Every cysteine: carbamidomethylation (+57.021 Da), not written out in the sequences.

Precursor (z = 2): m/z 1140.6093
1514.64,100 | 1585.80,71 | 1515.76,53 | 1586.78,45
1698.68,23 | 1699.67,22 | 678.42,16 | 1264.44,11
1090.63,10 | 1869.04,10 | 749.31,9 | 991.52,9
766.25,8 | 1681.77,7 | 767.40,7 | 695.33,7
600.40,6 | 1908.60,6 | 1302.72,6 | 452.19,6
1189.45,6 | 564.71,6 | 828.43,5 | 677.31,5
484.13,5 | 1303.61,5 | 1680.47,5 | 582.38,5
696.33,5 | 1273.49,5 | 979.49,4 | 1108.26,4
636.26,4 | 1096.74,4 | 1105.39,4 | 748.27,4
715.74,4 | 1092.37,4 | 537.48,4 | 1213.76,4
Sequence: APENGLIAPDLVVYLDVQPEK
Chance of being right: 99%
Formula: C104H166N24O33
Matched intensity: 84%
Backbone bonds with an ion: 11 of 20
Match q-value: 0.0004
Precursor neutral mass: 2279.204 Da
Stretches of unproven order: P2-N4, G5-L6, P9-D10, L15-D16, V17-K21
Fragment matches:
1514.64,100 y(13) | 1585.80,71 y(14) | 1515.76,53 y(13) iso1 | 1586.78,45 y(14) iso1
1698.68,23 y(15) | 1699.67,22 y(15) iso1 | 678.42,16 b(7)-NH3 | 1264.44,11 ?
1090.63,10 y(9) | 1869.04,10 y(17) | 749.31,9 b(8)-NH3 | 991.52,9 y(8)
766.25,8 b(8) | 1681.77,7 y(15)-NH3 | 767.40,7 ? | 695.33,7 b(7)
600.40,6 y(5) | 1908.60,6 ? | 1302.72,6 y(11) | 452.19,6 b(5)-NH3
1189.45,6 y(10) | 564.71,6 ? | 828.43,5 y(7) | 677.31,5 b(7)-H2O
484.13,5 y(4)-NH3 | 1303.61,5 y(11) iso1 | 1680.47,5 ? | 582.38,5 ?
696.33,5 ? | 1273.49,5 ? | 979.49,4 ? | 1108.26,4 ?
636.26,4 ? | 1096.74,4 ? | 1105.39,4 y(20)++ | 748.27,4 b(8)-H2O
715.74,4 ? | 1092.37,4 ? | 537.48,4 ? | 1213.76,4 ?

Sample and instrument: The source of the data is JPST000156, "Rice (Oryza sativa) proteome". The sample was taken from Oryza sativa. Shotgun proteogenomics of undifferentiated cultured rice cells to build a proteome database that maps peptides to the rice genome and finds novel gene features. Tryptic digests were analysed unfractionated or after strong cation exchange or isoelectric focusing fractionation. Sample details: material: undifferentiated cultured cells; extract: tryptic digest. The proteins underwent trypsin digestion. Source instrument: LTQ Orbitrap. Expect fragment mass errors of up to 0.5 m/z.